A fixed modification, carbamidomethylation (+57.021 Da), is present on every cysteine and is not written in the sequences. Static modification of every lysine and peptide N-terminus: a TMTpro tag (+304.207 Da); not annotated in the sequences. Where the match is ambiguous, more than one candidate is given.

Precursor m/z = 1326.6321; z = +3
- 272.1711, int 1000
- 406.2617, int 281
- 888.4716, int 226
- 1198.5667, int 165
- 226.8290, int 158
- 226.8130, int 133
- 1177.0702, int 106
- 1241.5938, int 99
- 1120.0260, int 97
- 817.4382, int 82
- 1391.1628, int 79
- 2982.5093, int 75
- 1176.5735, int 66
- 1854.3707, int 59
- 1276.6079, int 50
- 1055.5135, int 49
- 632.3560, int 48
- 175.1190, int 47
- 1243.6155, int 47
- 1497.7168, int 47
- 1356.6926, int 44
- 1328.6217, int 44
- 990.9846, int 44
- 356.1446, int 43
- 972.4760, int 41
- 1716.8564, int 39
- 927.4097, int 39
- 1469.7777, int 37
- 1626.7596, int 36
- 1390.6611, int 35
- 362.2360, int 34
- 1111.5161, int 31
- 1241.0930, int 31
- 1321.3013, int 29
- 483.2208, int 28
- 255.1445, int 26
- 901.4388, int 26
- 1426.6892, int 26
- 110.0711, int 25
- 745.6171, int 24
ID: TPEGQAPEEIIMDQHEEIEAVEPEASAEQVDPR (prob. 0.99)
Share of listed intensity explained: 80%
Precursor neutral mass: 3976.874 Da
Order taken from the database: P2-E3, G4-Q5, P7-E9, M12-H15, V21-E22, P23-E24, S26-D31
Fragment assignments:
mz,ion
272.1711,y2
406.2617,b1
888.4716,b6
1198.5667,y11
1177.0702,b18²⁺ M+1
1120.0260,b17²⁺
817.4382,b5
1391.1628,b22²⁺ M+1
1176.5735,b18²⁺
1276.6079,b20²⁺
1055.5135,b16²⁺
632.3560,b3
175.1190,y1
1243.6155,b9
1497.7168,y14
1356.6926,b10
990.9846,b15²⁺
356.1446,internal-PEE
972.4760,y9
1469.7777,b11
1626.7596,y15
1390.6611,b22²⁺
1111.5161,b17-NH3²⁺
1241.0930,b19²⁺
483.2208,internal-PEGQA
255.1445,y2-NH3
901.4388,y8
1426.6892,y13
110.0711,H immonium

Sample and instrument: Digestion: trypsin. For these measurements the instrument was Orbitrap Fusion Lumos.